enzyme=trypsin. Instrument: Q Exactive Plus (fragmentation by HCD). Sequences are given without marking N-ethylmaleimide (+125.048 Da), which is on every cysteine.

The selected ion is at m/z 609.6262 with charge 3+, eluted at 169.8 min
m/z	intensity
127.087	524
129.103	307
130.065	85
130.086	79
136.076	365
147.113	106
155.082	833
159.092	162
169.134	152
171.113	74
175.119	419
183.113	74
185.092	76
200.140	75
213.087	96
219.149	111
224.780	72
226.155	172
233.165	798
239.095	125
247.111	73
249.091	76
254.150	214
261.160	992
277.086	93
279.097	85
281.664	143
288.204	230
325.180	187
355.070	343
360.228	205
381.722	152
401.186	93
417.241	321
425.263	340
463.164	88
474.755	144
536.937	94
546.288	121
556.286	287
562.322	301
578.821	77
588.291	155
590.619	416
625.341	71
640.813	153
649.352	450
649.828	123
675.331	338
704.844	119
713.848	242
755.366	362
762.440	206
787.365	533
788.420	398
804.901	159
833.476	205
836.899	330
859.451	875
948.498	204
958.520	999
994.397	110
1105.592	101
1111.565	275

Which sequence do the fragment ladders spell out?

The neutral mass of the precursor (m/z 609.6262, 3+) is 1825.857 Da.

y series, read from the C-terminus, starting from water plus a proton (19.018):
y1 175.119: +156.101 = R
y2 288.204: +113.085 = L/I
y3 425.263: +137.059 = H
y4 562.322: +137.059 = H
y5 649.352: +87.030 = S
y6 762.440: +113.088 = L/I
y7 833.476: +71.036 = A
y8 948.498: +115.022 = D
y9 1111.565: +163.067 = Y
MH+ exceeds the last y ion by 715.30, corresponding to a gap, not read here

b series read N-terminus first; origin at a proton (1.007):
b2 155.082: +154.075 = a gap that could be G + P
b3 254.150: +99.068 = V
b4 401.186: +147.036 = M(+15.99)
b ion 994.397: +593.211 = a gap, not read here

Across the two ladders, b 401.186 to the complement of y 1111.565: 315.12 = a gap that could be E + W

Result: <gap 154.075>VM[Oxidation]<gap 315.12>YDALSHHLR, incomplete where a mass is shown. Read L as L or I.

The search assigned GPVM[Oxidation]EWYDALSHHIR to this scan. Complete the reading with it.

Gap 154.075 -> GP (154.074)
Gap 315.12 -> EW (315.122)
Total: 1825.857 Da calculated, 1825.857 Da from the precursor.

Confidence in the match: 99%
What each peak is: 127.087 [a2], 136.076 [immonium Y], 155.082 [b2], 159.092 [immonium W], 175.119 [y1], 226.155 [a3], 247.111 [internal VM[Oxidation]], 249.091 [internal M[Oxidation]E-CO], 254.150 [b3], 277.086 [internal M[Oxidation]E], 279.097 [internal YD], 281.664 [y4++], 288.204 [y2], 325.180 [y5++], 381.722 [y6++], 401.186 [b4], 417.241 [y7++], 425.263 [y3], 463.164 [internal M[Oxidation]EW], 474.755 [y8++], 556.286 [y9++], 562.322 [y4], 588.291 [precursor-CH4SO+++], 590.619 [y14+++], 640.813 [y10-NH3++], 649.352 [y5], 704.844 [y11-H2O++], 713.848 [y11++], 755.366 [y12-CH4SO++], 762.440 [y6], 787.365 [y12++], 804.901 [y13-CH4SO++], 833.476 [y7], 836.899 [y13++], 948.498 [y8], 994.397 [b8], 1111.565 [y9]
Likely also present: LFVALEEELR, charge 2, m/z 609.84; its peaks: 261.160 [b2], 360.228 [b3], 546.288 [y4], 675.331 [y5], 788.420 [y6], 859.451 [y7], 958.520 [y8], 1105.592 [y9]